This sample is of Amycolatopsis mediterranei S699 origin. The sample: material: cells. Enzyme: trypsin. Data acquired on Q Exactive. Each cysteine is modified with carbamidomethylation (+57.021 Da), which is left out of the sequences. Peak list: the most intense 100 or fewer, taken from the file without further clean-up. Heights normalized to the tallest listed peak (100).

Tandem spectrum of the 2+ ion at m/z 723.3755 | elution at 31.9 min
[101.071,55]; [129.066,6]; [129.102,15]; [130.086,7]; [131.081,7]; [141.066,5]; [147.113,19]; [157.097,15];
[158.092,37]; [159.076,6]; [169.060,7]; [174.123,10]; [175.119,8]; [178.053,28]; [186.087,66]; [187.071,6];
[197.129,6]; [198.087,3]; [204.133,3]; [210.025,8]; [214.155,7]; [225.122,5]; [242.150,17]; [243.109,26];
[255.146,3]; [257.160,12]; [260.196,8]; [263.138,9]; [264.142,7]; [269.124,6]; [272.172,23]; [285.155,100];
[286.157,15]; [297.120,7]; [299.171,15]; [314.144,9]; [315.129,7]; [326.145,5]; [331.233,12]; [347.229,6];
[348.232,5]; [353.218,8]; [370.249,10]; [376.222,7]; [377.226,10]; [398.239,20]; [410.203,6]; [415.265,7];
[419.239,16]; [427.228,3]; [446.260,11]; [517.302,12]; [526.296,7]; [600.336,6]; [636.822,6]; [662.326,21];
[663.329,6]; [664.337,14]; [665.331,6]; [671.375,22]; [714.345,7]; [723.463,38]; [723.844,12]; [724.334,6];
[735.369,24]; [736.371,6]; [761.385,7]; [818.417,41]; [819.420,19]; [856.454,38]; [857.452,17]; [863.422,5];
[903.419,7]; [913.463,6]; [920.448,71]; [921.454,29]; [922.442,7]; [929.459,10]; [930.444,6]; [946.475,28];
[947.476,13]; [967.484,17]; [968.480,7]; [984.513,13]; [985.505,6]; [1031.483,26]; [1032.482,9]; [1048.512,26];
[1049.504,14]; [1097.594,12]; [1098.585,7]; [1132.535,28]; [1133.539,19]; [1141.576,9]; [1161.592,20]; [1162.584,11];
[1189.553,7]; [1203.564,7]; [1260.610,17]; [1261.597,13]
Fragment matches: 101.071 [Q immonium], 129.102 [a2], 130.086 [y1-NH3], 147.113 [y1], 157.097 [b2], 257.160 [a3], 260.196 [y2], 285.155 [b3], 286.157 [b3 iso1], 299.171 [internal GQL], 314.144 [internal QGQ], 331.233 [y3], 398.239 [b4], 427.228 [internal GQLQ], 446.260 [y4], 517.302 [y5], 526.296 [b5], 600.336 [y6-CH4SO], 664.337 [y6], 665.331 [y13-NH3 2+], 671.375 [y7-CH4SO], 735.369 [y7], 736.371 [y7 iso1], 856.454 [y9-CH4SO], 857.452 [y9-CH4SO iso1], 863.422 [y8], 903.419 [y9-NH3], 920.448 [y9], 921.454 [y9 iso1], 984.513 [y10-CH4SO], 1031.483 [y10-NH3], 1032.482 [y10-NH3 iso1], 1048.512 [y10], 1097.594 [y11-CH4SO], 1161.592 [y11]
Interpretation: VGQLQGQAM(+15.99)ADALK - high, 99%
Modified residues: oxidation on M9
Formula: C60H104N18O21S
Mass error: +1.4 ppm
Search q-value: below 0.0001
Protein: Sugar ABC transporter periplasmic protein (RAM_13120, A0A9R0U7X1)